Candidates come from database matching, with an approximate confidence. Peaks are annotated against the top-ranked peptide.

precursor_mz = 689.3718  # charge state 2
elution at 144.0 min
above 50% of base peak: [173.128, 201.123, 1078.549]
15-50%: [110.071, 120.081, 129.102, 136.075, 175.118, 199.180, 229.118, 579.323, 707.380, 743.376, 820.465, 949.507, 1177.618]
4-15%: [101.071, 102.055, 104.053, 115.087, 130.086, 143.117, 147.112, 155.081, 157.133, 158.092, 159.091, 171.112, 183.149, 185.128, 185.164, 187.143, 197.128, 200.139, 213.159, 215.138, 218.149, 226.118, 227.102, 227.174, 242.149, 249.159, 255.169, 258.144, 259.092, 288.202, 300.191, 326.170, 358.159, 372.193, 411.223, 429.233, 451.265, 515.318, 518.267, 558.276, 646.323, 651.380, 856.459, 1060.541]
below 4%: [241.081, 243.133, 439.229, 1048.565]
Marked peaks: 101.071 is Q immonium, 102.055 is E immonium, 136.075 is Y immonium, 158.092 is y1-NH3, 173.128 is a2, 175.118 is y1, 185.164 is internal LV-CO, 201.123 is b2, 213.159 is internal LV, 215.138 is internal EI-CO, 229.118 is internal VE, 241.081 is internal EE-H2O, 242.149 is internal IQ, 243.133 is internal EI, 259.092 is internal EE, 288.202 is y2, 300.191 is b3, 358.159 is internal VEE, 411.223 is b4-H2O, 429.233 is b4, 451.265 is y3, 558.276 is b5, 579.323 is y4, 707.380 is y5, 820.465 is y6, 949.507 is y7, 1060.541 is y8-H2O, 1078.549 is y8, 1177.618 is y9
Potential peptides:
* SLVEEIQQYLR [almost certain]
Molecular formula: C61H100N16O20; Monoisotopic mass: 1376.7300 Da; Precursor error: -0.7 ppm; Explained intensity: 64%; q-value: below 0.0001

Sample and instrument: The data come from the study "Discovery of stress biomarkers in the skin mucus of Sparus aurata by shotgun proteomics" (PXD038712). Sample organism: Sparus aurata. Conditions of this sample: material: skin mucus; treatment: hypoxia. Cleavage enzyme: trypsin. Run on Q Exactive.